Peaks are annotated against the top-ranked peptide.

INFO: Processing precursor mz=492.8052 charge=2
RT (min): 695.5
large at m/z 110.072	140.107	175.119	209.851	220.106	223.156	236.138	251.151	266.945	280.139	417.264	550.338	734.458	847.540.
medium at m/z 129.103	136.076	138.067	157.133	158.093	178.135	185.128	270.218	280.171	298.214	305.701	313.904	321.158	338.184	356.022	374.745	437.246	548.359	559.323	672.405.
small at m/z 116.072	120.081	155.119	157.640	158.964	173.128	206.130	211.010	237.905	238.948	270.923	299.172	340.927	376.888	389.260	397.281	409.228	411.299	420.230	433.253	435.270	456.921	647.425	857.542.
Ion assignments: 175.119 -> y1 +R; 338.184 -> y2 +Y; 437.246 -> y3 +V; 550.338 -> y4 +I; 734.458 -> y5 +K(prop); 847.540 -> y6 +L; 251.151 -> b2 +HL; 435.270 -> b3 +K(prop); 548.359 -> b4 +I; 647.425 -> b5 +V; 158.093 -> y1-17; 321.158 -> y2-17; 420.230 -> y3-17; 417.264 -> b3-18; 223.156 -> a2; 270.218 -> int LK(prop)-28; 298.214 -> int LK(prop); 397.281 -> int K(prop)IV; 411.299 -> int LK(prop)I; 110.072 -> imm H; 136.076 -> imm Y
Rank 1: HLK(prop)IVYR
Estimated confidence: 0.90
Mods: propionylation on K3; Monoisotopic mass: 983.5916 Da; Mass error: +4.3 ppm; Bond coverage: 6 of 6; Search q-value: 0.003; Source protein: Large ribosomal subunit protein eL37 (RPL37, P61927); Residues whose order the peaks leave open: none

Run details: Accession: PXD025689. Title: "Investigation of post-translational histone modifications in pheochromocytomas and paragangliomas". The sample originates from Homo sapiens. Cleavage enzyme: trypsin. Measured on Q Exactive HF.